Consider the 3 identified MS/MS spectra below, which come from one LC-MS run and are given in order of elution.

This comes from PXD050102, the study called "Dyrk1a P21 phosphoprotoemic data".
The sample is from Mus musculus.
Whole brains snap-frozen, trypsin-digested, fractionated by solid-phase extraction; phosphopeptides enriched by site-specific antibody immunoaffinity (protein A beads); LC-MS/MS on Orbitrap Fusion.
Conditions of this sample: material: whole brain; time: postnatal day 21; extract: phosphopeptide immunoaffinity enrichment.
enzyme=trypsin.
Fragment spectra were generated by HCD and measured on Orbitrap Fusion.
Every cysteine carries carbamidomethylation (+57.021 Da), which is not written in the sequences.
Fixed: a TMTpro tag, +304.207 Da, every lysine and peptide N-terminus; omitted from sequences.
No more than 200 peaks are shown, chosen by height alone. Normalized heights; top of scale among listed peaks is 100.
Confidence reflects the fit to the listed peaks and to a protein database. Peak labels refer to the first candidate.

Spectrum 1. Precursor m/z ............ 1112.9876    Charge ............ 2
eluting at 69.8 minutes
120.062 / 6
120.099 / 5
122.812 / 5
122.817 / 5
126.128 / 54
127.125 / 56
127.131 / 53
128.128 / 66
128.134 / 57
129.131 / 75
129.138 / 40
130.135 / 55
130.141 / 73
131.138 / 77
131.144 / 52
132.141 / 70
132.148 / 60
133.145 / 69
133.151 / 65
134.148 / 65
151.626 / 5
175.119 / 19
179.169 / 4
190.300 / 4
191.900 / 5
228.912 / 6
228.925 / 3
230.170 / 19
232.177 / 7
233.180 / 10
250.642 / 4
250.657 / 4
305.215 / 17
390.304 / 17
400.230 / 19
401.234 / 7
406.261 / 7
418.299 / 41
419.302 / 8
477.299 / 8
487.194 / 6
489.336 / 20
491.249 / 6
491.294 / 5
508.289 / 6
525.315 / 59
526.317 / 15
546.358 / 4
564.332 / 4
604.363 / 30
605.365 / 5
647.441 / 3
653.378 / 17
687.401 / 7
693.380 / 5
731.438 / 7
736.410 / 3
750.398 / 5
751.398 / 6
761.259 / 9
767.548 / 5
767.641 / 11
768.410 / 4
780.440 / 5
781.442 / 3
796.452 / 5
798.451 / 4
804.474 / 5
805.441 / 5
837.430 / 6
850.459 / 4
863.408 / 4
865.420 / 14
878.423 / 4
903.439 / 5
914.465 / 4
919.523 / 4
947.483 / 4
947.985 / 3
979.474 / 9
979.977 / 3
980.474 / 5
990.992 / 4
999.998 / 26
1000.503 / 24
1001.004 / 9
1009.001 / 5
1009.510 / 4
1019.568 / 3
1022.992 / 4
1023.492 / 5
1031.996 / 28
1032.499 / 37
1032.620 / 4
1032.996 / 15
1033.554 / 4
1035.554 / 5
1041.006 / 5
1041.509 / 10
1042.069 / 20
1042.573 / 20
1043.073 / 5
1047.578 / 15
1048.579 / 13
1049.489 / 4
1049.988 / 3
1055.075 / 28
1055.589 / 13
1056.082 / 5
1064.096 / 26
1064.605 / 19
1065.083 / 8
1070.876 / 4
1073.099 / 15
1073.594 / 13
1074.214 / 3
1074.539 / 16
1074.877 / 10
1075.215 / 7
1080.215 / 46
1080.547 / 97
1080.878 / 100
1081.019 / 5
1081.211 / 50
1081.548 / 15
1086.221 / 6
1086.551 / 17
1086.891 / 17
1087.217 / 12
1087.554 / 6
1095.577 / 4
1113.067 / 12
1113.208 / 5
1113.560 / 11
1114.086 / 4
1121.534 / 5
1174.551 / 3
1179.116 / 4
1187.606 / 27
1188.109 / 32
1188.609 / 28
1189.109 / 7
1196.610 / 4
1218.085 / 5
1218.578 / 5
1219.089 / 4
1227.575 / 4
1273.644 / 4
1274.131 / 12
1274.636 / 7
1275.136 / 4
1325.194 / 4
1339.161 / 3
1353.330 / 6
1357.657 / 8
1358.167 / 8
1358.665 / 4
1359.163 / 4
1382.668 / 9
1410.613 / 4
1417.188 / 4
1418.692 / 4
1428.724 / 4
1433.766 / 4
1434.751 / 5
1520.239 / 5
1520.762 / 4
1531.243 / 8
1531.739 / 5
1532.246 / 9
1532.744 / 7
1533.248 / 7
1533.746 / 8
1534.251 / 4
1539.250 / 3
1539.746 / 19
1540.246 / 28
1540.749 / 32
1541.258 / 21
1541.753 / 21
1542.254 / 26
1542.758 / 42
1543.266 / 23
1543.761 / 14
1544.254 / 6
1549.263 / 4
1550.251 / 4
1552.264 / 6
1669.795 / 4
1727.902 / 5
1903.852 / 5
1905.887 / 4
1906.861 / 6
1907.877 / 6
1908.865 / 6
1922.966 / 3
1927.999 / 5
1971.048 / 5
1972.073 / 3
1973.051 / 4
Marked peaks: 131.138 -> reporter ion, 129.131 -> reporter ion, 130.141 -> reporter ion, 132.141 -> reporter ion, 133.145 -> reporter ion, 128.128 -> reporter ion, 133.151 -> reporter ion, 134.148 -> reporter ion, 132.148 -> reporter ion, 128.134 -> reporter ion, 127.125 -> reporter ion, 130.135 -> reporter ion, 126.128 -> reporter ion, 127.131 -> reporter ion, 131.144 -> reporter ion, 418.299 -> b(1), 129.138 -> reporter ion, 604.363 -> b(3), 489.336 -> b(2), 390.304 -> a(1), 653.378 -> y(3), 305.215 -> tag ion, 419.302 -> b(1) iso1, 687.401 -> b(4)-CH4SO, 837.430 -> y(5)-H3PO4, 751.398 -> b(4), 605.365 -> b(3) iso1, 750.398 -> y(4)-H2O, 768.410 -> y(4), 914.465 -> b(5), 850.459 -> b(5)-CH4SO
Candidates, best first: {"LADM[Oxidation]YGGM[Oxidation]DS[Phospho]DKDS": "probable, 85%", "something unlisted": "outside chance, 15%"}
Explained intensity: 39%; Protein: Cadherin-6 (Cdh6, P97326); Location: 777-790

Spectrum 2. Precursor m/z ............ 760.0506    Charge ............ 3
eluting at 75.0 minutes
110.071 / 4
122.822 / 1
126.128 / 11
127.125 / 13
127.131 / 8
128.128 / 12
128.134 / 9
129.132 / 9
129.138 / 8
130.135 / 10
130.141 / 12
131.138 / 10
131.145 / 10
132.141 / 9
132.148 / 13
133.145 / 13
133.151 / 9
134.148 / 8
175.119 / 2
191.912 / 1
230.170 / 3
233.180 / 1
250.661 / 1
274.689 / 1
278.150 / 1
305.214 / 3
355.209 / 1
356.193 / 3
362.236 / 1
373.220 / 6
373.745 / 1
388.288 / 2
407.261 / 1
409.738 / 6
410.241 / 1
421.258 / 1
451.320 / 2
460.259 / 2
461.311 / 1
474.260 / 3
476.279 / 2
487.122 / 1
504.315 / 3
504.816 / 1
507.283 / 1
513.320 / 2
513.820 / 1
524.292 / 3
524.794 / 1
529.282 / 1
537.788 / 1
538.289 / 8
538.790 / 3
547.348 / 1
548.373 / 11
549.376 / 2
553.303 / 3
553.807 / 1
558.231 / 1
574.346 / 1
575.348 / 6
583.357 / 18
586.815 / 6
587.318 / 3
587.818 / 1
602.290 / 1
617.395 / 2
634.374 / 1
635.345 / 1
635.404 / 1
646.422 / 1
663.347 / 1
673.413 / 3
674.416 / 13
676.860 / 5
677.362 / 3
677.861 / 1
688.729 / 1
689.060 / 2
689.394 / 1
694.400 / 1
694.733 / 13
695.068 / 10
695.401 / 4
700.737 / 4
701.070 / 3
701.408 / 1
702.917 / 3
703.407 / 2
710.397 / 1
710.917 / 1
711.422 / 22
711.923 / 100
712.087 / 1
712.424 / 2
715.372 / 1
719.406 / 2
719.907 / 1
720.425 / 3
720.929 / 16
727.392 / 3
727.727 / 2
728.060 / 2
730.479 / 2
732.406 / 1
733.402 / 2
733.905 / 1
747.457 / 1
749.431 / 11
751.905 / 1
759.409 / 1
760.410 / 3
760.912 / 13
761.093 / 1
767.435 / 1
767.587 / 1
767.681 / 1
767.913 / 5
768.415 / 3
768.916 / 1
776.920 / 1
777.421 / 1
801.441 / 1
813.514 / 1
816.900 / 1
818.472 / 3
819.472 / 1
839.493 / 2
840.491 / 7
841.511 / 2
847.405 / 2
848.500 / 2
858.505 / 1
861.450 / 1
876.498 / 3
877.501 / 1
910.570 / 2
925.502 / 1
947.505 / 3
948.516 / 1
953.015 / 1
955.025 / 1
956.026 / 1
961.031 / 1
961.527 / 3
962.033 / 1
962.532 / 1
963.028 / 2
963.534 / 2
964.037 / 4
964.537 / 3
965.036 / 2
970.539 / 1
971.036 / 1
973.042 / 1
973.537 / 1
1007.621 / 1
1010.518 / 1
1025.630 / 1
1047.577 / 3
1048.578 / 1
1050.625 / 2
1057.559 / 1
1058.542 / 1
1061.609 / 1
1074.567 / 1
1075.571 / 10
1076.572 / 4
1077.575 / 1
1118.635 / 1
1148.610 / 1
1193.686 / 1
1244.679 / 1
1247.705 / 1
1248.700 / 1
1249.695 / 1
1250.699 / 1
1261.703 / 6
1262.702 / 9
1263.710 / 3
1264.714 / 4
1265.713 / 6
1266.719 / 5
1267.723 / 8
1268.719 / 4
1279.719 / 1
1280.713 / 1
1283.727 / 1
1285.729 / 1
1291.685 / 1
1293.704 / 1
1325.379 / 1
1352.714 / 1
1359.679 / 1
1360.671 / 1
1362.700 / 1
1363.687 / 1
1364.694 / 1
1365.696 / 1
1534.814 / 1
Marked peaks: 132.148 -> reporter ion, 127.125 -> reporter ion, 133.145 -> reporter ion, 128.128 -> reporter ion, 130.141 -> reporter ion, 548.373 -> y(2), 126.128 -> reporter ion, 130.135 -> reporter ion, 131.145 -> reporter ion, 131.138 -> reporter ion, 1075.571 -> b(6), 128.134 -> reporter ion, 129.132 -> reporter ion, 133.151 -> reporter ion, 132.141 -> reporter ion, 134.148 -> reporter ion, 129.138 -> reporter ion, 538.289 -> b(6) 2+, 127.131 -> reporter ion, 586.815 -> b(7) 2+, 409.738 -> b(4) 2+, 676.860 -> b(9)-H3PO4 2+, 1076.572 -> b(6) iso1, 538.790 -> b(6) 2+ iso1, 947.505 -> b(5), 474.260 -> b(5) 2+, 818.472 -> b(4), 553.303 -> y(7)-H3PO4 2+, 1047.577 -> a(6), 587.318 -> b(7) 2+ iso1, 727.392 -> p-H3PO4 3+, 305.214 -> tag ion, 677.362 -> b(9)-H3PO4 2+ iso1, 727.727 -> p-H3PO4 3+ iso1, 730.479 -> y(4)-H3PO4, 733.402 -> b(10)-H3PO4 2+, 451.320 -> y(1), 549.376 -> y(2) iso1, 617.395 -> y(3)-H3PO4, 728.060 -> p-H3PO4 3+ iso2, 1058.542 -> b(6)-NH3, 1362.700 -> y(9)-H3PO4, 1048.578 -> a(6) iso1, 948.516 -> b(5) iso1, 410.241 -> b(4) 2+ iso1, 602.290 -> y(7) 2+, 553.807 -> y(7)-H3PO4 2+ iso1, 819.472 -> b(4) iso1, 587.818 -> b(7) 2+ iso2, 677.861 -> b(9)-H3PO4 2+ iso2, 529.282 -> b(6)-H2O 2+, 1352.714 -> b(9)-H3PO4, 1057.559 -> b(6)-H2O, 733.905 -> b(10)-H3PO4 2+ iso1, 715.372 -> y(3), 274.689 -> y(2) 2+, 635.345 -> b(8) 2+, 801.441 -> b(4)-NH3, 1077.575 -> b(6) iso2, 816.900 -> b(11)-H3PO4 2+
Candidates, best first: {"RLEDEQPPT[Phospho]LS[Phospho]PK": "secure, 99%"}
Explained intensity: 38%; Protein: Calcium-activated potassium channel subunit alpha-1 (Kcnma1, Q08460); Location: 701-713

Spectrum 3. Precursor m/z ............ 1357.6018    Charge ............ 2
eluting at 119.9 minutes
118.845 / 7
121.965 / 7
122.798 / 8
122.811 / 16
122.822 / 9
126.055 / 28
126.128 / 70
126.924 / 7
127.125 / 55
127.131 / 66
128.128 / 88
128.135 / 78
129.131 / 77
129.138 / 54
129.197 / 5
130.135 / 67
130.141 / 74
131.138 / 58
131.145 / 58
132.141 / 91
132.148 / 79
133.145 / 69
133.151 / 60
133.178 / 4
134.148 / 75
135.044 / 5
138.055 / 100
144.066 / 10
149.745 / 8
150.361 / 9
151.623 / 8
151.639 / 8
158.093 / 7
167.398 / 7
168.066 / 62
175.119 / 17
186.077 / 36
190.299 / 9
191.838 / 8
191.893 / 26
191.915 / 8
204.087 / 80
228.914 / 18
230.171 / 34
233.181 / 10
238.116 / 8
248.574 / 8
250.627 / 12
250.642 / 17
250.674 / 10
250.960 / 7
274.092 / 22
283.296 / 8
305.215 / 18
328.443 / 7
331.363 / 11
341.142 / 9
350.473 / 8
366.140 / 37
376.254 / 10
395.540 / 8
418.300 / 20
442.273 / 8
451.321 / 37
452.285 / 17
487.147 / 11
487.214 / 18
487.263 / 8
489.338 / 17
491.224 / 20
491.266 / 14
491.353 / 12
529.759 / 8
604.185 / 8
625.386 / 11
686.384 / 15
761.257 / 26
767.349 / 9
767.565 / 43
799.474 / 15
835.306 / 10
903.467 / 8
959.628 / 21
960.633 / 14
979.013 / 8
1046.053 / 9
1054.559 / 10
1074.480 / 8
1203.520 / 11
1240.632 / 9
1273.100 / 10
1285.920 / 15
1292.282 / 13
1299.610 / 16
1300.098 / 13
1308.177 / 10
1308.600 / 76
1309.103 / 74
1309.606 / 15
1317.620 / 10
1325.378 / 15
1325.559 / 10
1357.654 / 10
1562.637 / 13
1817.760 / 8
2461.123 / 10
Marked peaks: 132.141 -> reporter ion, 128.128 -> reporter ion, 132.148 -> reporter ion, 128.135 -> reporter ion, 129.131 -> reporter ion, 1308.600 -> p-H3PO4 2+, 134.148 -> reporter ion, 130.141 -> reporter ion, 1309.103 -> p-H3PO4 2+ iso1, 126.128 -> reporter ion, 133.145 -> reporter ion, 130.135 -> reporter ion, 127.131 -> reporter ion, 133.151 -> reporter ion, 131.145 -> reporter ion, 131.138 -> reporter ion, 127.125 -> reporter ion, 129.138 -> reporter ion, 305.215 -> tag ion, 175.119 -> y(1), 452.285 -> b(1), 799.474 -> b(4), 1309.606 -> p-H3PO4 2+ iso2, 686.384 -> b(3), 1562.637 -> y(15), 1203.520 -> y(12), 1054.559 -> b(7)-H3PO4, 1074.480 -> y(11), 1817.760 -> y(18)-H3PO4, 158.093 -> y(1)-NH3
Candidates, best first: {"FSFLAS[Phospho]DTEEEEENSSAGPGAR": "probable, 90%"}
Explained intensity: 54%; Protein: Histone-lysine N-methyltransferase SETD1A (Setd1a, E9PYH6); Location: 516-537